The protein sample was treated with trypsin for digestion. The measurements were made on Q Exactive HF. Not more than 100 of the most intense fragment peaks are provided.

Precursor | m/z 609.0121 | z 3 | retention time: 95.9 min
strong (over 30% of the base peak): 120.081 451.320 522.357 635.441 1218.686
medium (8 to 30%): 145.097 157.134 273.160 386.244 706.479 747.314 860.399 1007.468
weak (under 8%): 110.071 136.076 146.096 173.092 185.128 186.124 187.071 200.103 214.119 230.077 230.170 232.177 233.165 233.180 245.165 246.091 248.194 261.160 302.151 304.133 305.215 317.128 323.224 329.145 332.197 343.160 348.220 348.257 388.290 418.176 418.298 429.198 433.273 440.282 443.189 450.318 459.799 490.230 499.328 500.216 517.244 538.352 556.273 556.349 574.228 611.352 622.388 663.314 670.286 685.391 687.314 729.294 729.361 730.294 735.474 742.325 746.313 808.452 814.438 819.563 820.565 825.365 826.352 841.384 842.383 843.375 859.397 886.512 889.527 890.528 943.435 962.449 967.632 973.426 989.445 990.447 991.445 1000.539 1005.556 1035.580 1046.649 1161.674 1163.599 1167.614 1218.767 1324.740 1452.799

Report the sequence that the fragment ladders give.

The precursor at m/z 609.0121, charge 3+, has a neutral mass of 1824.014 Da.

y series from the C-terminal end, starting value H2O + H+ (19.018):
y1 451.320: +432.302 = K(+304.21)
y2 522.357: +71.037 = A
y3 635.441: +113.084 = L/I
y4 706.479: +71.038 = A
y5 819.563: +113.084 = L/I
How far from the last y ion to MH+? 1005.46 = a gap that this step does not resolve

Take a proton (1.007) as the start and read the b series from the N-terminus:
b2 173.092: +172.085 = a gap (could be A + T, in either order)
b3 304.133: +131.041 = M
b4 418.176: +114.043 = N
b5 517.244: +99.068 = V
b7 746.313: +229.069 = a gap (could be D + N, in either order)
b8 859.397: +113.084 = L/I

Between the cleavages of b 859.397 and y 819.563, by the precursor mass: 147.07 = F

Putting the steps together: (172.085 Da)MNV(229.069 Da)LFLALAK[+304.2071]. This is not a full sequence. Leu and Ile weigh the same, so both are written L.

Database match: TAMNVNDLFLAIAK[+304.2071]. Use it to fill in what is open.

172.085 Da is TA, whose residues add up to 172.085.
229.069 Da is ND, whose residues add up to 229.070.
Calculated mass 1824.014 Da; observed 1824.014 Da.

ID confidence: near certain
Peak identities:
m/z 522.357: y2
m/z 451.320: y1
m/z 120.081: Imm-F
m/z 635.441: y3
m/z 706.479: y4
m/z 157.134: internal LA-28
m/z 145.097: a2
m/z 173.092: b2
m/z 305.215: intact tag
m/z 185.128: internal LA
m/z 343.160: internal NDL
m/z 517.244: b5
m/z 746.313: b7
m/z 859.397: b8
m/z 246.091: internal MN
m/z 418.176: b4
m/z 261.160: internal LF
m/z 443.189: internal NVND
m/z 233.165: internal LF-28
m/z 500.216: b5-17
m/z 329.145: internal VND
m/z 214.119: internal NV
m/z 230.077: internal ND
m/z 819.563: y5
m/z 841.384: b8-18
m/z 989.445: b9-17
m/z 186.124: internal NV-28
m/z 490.230: internal NDLF
m/z 332.197: internal FLA
m/z 729.294: b7-17
m/z 304.133: b3
m/z 317.128: internal AMN